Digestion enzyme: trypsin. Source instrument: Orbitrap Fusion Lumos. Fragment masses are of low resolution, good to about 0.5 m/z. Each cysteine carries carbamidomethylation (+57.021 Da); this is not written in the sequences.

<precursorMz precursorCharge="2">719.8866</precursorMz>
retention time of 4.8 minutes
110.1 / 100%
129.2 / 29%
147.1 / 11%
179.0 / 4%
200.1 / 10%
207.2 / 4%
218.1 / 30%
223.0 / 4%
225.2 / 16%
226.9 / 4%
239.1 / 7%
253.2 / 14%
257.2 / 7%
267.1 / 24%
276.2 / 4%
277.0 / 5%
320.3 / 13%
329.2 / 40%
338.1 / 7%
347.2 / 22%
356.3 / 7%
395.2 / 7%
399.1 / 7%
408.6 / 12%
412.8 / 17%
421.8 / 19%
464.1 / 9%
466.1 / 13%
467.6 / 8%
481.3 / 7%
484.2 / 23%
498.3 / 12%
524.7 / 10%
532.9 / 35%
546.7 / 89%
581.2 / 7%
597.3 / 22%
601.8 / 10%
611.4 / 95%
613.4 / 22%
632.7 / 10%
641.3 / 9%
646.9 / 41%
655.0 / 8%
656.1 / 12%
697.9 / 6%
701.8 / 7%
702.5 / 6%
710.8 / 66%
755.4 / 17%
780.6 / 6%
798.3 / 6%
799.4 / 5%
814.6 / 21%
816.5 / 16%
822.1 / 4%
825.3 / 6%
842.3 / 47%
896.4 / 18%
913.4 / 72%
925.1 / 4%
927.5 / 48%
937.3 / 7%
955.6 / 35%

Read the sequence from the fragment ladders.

Neutral precursor mass: 1437.759 Da, from m/z 719.8866 at charge 2+.

y series, read from the C-terminus, starting from water plus a proton (19.018):
y1 147.1: +128.1 = K/Q
y2 218.1: +71.0 = A
y3 347.2: +129.1 = E
y4 484.2: +137.0 = H
y5 597.3: +113.1 = L/I
y7 798.3: +201.0 = possibly N + S
y8 927.5: +129.2 = E
The whole peptide (MH+) lies 511.3 above the last y ion, matching a stretch of undetermined residues

From a start of one proton (1.007), the b ions read from the N-terminal end:
b? 399.1: +398.1 = a stretch of undetermined residues
b? 641.3: +242.2 = possibly E + L/I, or K/Q + N
b? 755.4: +114.1 = N
b? 842.3: +86.9 = S
b? 955.6: +113.3 = L/I

Given the precursor mass, the b ion at 399.1 and the y ion at 927.5 break bonds that are 113.2 apart: L/I

Sequence with mass gaps: <398.1>LENSLHEA(K/Q). Any L could be I.

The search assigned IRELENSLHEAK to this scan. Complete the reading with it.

398.1 Da is IRE, whose residues add up to 398.228.
Peptide mass: 1437.758 Da (calculated).

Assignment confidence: high, 99%
Peaks accounted for: imm H 110.1 | y1-18 129.2 | y1 147.1 | y2-18 200.1 | y2 218.1 | b2-17 253.2 | y3 347.2 | b3 399.1 | b7^2 421.8 | y4 484.2 | b9^2 546.7 | y5 597.3 | b10^2 611.4 | a5 613.4 | b5 641.3 | b11^2 646.9 | precursor-18^2 710.8 | b6 755.4 | y7-18 780.6 | y7 798.3 | b7-17 825.3 | b7 842.3 | y8 927.5 | b8 955.6